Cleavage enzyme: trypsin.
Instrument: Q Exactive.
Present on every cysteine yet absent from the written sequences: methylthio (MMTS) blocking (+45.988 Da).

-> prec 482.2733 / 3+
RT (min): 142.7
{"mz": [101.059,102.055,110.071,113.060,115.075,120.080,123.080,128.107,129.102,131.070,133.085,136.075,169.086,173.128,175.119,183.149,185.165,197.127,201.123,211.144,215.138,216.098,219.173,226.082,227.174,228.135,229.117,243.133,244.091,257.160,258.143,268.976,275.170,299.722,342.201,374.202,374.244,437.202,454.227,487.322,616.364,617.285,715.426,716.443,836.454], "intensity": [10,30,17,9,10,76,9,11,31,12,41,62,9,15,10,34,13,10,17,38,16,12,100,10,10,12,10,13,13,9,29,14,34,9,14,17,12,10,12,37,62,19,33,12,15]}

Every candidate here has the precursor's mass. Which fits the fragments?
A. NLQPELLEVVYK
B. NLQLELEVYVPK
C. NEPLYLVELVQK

Choice C (NEPLYLVELVQK).

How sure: 0.99
Annotated peaks: 275.170 -> y2, 487.322 -> y4, 616.364 -> y5, 715.426 -> y6, 244.091 -> b2, 454.227 -> b4, 617.285 -> b5, 129.102 -> y1-18, 257.160 -> y2-18, 258.143 -> y2-17, 226.082 -> b2-18, 437.202 -> b4-17, 216.098 -> a2, 342.201 -> internal LVE, 102.055 -> imm. E, 136.075 -> imm. Y